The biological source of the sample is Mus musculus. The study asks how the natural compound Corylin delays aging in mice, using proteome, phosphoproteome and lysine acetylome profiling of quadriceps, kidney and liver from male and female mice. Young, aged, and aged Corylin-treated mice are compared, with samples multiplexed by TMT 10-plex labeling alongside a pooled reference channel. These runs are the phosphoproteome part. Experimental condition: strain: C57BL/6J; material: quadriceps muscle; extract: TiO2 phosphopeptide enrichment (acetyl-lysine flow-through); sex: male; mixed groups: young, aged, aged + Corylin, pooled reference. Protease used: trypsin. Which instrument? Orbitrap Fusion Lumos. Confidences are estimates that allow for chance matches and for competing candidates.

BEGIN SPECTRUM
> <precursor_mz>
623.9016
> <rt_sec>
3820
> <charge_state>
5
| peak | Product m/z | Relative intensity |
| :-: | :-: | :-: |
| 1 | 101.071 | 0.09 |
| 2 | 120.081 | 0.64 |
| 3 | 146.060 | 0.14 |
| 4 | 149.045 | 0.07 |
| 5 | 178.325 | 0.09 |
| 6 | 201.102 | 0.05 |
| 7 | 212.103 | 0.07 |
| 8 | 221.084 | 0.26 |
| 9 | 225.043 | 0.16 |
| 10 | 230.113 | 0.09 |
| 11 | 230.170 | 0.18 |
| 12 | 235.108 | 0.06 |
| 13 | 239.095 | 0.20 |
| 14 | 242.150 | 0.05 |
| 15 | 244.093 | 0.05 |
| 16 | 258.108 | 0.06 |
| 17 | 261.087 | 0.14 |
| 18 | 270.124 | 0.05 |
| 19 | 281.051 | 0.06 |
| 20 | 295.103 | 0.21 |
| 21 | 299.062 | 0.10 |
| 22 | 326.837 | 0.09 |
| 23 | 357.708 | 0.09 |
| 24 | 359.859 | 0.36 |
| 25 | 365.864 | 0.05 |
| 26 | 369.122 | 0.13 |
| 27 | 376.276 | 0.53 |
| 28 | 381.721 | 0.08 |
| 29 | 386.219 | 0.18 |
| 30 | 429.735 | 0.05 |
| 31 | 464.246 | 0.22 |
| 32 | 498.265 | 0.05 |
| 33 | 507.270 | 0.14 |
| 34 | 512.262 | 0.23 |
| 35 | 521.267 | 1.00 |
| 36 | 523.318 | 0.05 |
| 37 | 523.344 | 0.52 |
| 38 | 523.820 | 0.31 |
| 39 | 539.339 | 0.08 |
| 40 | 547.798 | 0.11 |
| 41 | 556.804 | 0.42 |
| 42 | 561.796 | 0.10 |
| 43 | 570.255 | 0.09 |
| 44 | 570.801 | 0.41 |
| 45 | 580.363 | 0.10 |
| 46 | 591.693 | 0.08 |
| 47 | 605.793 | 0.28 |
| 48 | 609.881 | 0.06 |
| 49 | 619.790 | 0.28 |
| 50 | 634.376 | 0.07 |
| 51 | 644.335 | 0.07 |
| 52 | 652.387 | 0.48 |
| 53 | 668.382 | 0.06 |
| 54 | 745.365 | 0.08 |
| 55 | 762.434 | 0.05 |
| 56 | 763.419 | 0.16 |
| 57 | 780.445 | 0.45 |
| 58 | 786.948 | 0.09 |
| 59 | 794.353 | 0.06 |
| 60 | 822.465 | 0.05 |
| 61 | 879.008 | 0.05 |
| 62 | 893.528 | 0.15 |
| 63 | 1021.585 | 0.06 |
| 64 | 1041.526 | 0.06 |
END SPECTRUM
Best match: [TMT6plex]-RAGAEGSS[Phospho]NVFSMFDQTQIQEFK[TMT6plex] (80%); [TMT6plex]-RAGAEGS[Phospho]SNVFSMFDQTQIQEFK[TMT6plex] (10%)
Localization is not certain.
Source protein: Myosin regulatory light chain 11 (Myl11, P97457)
Organism: Mus musculus
Precursor neutral mass: 3114.472 Da
Peaks accounted for for the first candidate:
521.27 b_9-H3PO4++
120.08 immonium F
376.28 y_1
523.34 y_2
652.39 y_3
780.45 y_4
570.80 b_10-H3PO4++
619.79 b_10++
464.25 b_8-H3PO4++
230.17 cleaved tag
386.22 b_6++
763.42 y_4-NH3
893.53 y_5
357.71 b_5++
230.11 QT internal
101.07 immonium Q
570.26 b_9++
381.72 y_4-H2O++
634.38 y_3-H2O
644.34 b_11-H3PO4++
212.10 QT-H2O internal
235.11 FS internal
1041.53 b_9-H3PO4
1021.59 y_6
258.11 QE internal
762.43 y_4-H2O
242.15 QI internal
429.74 b_7++
244.09 DQ internal